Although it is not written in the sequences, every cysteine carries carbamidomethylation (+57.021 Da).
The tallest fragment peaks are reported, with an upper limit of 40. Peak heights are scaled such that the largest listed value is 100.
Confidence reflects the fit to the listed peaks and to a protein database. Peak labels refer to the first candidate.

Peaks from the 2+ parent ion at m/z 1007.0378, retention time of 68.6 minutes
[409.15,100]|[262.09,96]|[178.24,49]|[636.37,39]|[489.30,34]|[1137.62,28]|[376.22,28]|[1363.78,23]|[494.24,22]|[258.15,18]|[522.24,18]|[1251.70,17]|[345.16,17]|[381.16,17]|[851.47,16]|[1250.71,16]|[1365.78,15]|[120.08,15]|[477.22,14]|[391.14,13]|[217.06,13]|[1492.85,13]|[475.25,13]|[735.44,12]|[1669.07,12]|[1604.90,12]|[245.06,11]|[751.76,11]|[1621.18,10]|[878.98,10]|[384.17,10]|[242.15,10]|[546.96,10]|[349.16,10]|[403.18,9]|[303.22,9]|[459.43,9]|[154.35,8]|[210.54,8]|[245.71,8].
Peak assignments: 376.22 = y3 +TQK, 489.30 = y4 +L, 636.37 = y5 +F, 735.44 = y6 +V, 1137.62 = y10, 1250.71 = y11 +L, 1363.78 = y12 +L, 262.09 = b2 +M[Oxidation]N, 409.15 = b3 +F, 522.24 = b4 +I, 258.15 = y2-17, 245.06 = b2-17, 345.16 = b3-64, 391.14 = b3-18, 381.16 = a3, 494.24 = a4, 242.15 = int(IQ), 403.18 = int(SSID), 475.25 = int(IDVF), 120.08 = imm(F), 1251.70 = y11 isotope
Possible identities: {"M[Oxidation]NFIQLLSSIDVFLTQK": "almost certain, 99%"}
PTMs: oxidation on M1; Error: -2.1 ppm; Bonds covered: 10 of 16

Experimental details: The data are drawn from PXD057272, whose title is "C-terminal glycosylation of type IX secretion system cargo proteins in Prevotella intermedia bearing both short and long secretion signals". The origin of the sample is Prevotella intermedia ATCC 25611 = DSM 20706. Experimental condition: strain: ATCC 25611; medium: brain-heart infusion and tryptic soy broth with hemin, vitamin K and cysteine; time: 24 h growth. The protein sample was treated with trypsin for digestion. MS used: Orbitrap Fusion Lumos.